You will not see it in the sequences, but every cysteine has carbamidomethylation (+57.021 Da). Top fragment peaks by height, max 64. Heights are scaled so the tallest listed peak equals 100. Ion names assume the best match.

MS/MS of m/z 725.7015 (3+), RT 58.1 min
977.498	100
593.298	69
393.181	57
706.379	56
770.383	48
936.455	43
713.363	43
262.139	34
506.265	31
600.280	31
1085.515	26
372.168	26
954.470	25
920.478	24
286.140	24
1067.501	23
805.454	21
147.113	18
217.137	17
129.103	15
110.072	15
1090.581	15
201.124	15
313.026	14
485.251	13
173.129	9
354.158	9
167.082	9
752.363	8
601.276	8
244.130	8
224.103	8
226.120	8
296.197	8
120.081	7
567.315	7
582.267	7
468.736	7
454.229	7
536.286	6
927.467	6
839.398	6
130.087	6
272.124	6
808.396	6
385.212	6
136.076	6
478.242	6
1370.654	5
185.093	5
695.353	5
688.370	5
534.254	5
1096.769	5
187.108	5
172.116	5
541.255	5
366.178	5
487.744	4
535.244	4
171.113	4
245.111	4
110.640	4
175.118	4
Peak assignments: 110.07 imm(H), 120.08 imm(F), 129.10 y1-H2O, 130.09 y1-NH3, 147.11 y1, 167.08 int. PS-H2O, 171.11 int. LG, 173.13 int. LS-CO, 185.09 int. PS, 201.12 int. LS, 244.13 y2-H2O, 245.11 y2-NH3, 262.14 y2, 272.12 int. GDV, 286.14 int. DLG, 354.16 b3-H2O, 366.18 int. HID, 372.17 b3, 385.21 int. LGDV, 393.18 y3, 468.74 b9-H2O^2, 485.25 b4, 506.27 y4, 534.25 b10-H2O^2, 582.27 b5-H2O, 593.30 y5, 600.28 b5, 688.37 y6-H2O, 695.35 b6-H2O, 706.38 y6, 713.36 b6, 770.38 b7, 805.45 y7, 920.48 y8, 936.46 b9-H2O, 954.47 b9, 977.50 y9, 1067.50 b10-H2O, 1085.52 b10, 1090.58 y10, 1370.65 b13
Suggested sequence: SFHIDLGPSMLGDVLSIMDK (prob. 99%)
PTMs: none; Calculated mass: 2174.0752 Da; Error: +3.4 ppm; Intensity explained: 85%; Cleavages seen: 16 of 19; Taxon: Homo sapiens; Measured neutral mass: 2174.083 Da; Order not shown by the fragments: S1-H3, P8-S9

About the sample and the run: organism=Homo sapiens. Peptides were fragmented with HCD.